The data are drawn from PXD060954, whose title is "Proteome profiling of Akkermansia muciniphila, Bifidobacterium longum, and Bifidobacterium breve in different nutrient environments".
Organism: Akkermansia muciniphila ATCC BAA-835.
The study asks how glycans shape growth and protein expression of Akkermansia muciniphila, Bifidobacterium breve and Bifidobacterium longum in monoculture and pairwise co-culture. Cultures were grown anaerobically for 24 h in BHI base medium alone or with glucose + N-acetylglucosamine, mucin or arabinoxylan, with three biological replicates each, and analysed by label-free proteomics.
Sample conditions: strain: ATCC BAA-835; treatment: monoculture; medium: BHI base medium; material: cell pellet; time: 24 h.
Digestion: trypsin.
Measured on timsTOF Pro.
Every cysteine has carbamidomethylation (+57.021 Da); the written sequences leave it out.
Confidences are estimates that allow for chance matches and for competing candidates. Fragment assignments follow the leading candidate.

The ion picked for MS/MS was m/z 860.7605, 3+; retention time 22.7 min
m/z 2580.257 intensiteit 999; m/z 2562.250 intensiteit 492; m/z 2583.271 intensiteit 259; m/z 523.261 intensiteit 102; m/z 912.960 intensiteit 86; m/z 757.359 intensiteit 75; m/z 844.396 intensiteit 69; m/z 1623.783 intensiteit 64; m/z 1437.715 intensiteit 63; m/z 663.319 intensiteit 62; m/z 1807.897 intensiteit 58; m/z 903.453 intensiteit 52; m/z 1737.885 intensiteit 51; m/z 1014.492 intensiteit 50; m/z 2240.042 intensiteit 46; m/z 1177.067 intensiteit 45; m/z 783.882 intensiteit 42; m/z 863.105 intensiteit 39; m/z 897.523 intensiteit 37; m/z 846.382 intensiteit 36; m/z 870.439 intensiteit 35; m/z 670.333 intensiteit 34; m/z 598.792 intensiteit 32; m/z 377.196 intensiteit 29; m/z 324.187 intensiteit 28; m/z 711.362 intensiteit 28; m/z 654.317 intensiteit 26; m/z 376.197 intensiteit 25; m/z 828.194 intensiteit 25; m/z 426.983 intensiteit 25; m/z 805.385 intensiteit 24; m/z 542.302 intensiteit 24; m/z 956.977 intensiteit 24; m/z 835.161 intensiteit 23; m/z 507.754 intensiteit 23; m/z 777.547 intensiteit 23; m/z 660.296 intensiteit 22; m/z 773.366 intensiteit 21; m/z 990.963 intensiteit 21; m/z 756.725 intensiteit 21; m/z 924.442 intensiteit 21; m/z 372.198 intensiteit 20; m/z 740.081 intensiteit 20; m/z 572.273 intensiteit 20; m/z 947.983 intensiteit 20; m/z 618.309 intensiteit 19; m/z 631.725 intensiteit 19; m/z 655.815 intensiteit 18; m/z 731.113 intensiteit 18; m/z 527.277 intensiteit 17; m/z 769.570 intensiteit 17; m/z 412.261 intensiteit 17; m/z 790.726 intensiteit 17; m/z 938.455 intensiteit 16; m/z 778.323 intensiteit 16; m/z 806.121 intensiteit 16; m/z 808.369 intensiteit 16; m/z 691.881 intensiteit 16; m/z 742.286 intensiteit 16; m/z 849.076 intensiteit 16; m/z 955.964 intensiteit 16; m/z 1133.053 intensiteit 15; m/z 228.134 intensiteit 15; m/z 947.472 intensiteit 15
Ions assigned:
- 376.197: y4
- 523.261: y5 +F
- 757.359: y7 +SF
- 844.396: y8 +S
- 1014.492: y10 +GL
- 507.754: y10^2+
- 572.273: y11^2+ +E
- 2240.042: y22
- 1177.067: y23^2+ +I
- 228.134: b2 +QV
- 412.261: b4 +IA
- 670.333: b6 +EE
- 598.792: b11^2+
- 1437.715: b14 +GAL
- 783.882: b15^2+ +E
- 1623.783: b16 +G
- 955.964: b19^2+ +LSS
- 655.815: y13-NH3^2+
- 324.187: b3-NH3
- 924.442: b8-NH3
- 618.309: b12-H2O^2+
- 654.317: b13-NH3^2+
- 903.453: b18-H2O^2+
- 947.472: b19-NH3^2+
- 2580.257: p
Likeliest peptide: QVIAEEDRPSAGALEGLSSFFGSGR (almost certain)
Molecular formula: C111H174N32O39 | Calculated monoisotopic mass: 2579.2616 Da | Precursor error: -0.7 ppm | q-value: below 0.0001 | From protein: Ribonuclease PH (rph, B2UNC2) | Position in protein: 246-270 | Organism: Akkermansia muciniphila | Order not shown by the fragments: Q1-V2, D7-A11, G12-L14, G22-R25